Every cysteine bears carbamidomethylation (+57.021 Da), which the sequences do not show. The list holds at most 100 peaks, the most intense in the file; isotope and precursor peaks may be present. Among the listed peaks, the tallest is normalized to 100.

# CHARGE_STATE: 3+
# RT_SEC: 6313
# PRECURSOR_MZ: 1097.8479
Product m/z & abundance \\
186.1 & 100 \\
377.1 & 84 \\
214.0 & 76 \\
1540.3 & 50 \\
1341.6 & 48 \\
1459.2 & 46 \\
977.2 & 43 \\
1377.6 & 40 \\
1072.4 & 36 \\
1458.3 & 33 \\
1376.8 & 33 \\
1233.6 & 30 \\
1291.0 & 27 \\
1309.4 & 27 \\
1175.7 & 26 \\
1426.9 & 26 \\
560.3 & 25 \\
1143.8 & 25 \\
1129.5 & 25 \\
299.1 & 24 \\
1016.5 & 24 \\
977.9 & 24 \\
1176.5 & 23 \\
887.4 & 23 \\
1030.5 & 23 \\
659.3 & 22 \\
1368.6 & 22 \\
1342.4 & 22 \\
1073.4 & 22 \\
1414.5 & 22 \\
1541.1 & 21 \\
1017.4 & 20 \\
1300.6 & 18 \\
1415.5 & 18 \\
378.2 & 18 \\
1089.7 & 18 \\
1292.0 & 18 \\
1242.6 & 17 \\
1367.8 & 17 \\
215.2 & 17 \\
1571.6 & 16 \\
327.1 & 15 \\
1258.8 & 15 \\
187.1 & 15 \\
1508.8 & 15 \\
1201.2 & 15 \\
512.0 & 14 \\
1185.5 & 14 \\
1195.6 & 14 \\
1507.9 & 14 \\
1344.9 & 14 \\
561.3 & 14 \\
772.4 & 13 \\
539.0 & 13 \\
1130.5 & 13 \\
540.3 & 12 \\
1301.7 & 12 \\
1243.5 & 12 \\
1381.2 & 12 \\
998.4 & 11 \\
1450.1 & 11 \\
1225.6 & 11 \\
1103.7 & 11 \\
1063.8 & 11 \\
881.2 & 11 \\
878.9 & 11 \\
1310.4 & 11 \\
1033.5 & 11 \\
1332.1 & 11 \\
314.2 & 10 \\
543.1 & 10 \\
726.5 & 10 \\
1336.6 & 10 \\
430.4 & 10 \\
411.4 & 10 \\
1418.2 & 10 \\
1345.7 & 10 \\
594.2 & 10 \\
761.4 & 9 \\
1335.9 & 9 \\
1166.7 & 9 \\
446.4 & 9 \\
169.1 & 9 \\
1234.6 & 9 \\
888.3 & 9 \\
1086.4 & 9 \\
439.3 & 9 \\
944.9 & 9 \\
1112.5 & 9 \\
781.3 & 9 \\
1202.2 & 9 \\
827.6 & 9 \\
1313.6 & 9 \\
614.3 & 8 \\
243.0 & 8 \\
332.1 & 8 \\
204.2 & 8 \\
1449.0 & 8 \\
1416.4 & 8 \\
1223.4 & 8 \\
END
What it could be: {"NVYYATDDGSFGFHGM(+15.99)VTALLEDLVNNQGK": "99%"}
Theoretical neutral mass: 3290.5190 Da
Protein match: Ferredoxin--NADP+ reductase, subunit alpha (HMPREF0389_00043, D6GR39)
Position in protein: 159-188
Observed mass: 3290.522 Da
Identified fragments:
204.2,y2
332.1,y3
446.4,y4
560.3,y5
659.3,y6
772.4,y7
887.4,y8
1016.5,y9
1129.5,y10
1242.6,y11
1313.6,y12
1103.7,y20++
1175.7,y22++
1341.6,y25++
1376.8,y26++
1458.3,y27++
214.0,b2
377.1,b3
1086.4,b10
314.2,y3-H2O
1225.6,y11-NH3
186.1,a2 or y2-H2O
1414.5,y13 or b26-H2O++
378.2,b3 isotope
888.3,y8 isotope
1017.4,y9 isotope
1130.5,y10 isotope
1243.5,y11 isotope

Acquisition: The sample originates from Filifactor alocis. Sample conditions: material: cells; medium: fastidious anaerobe agar; time: 3 days; extract: tryptic digest (PreOmics iST). Digestion: trypsin. Instrument: Orbitrap Fusion (fragmentation by HCD). The fragment scans are low resolution (about ±0.5 m/z).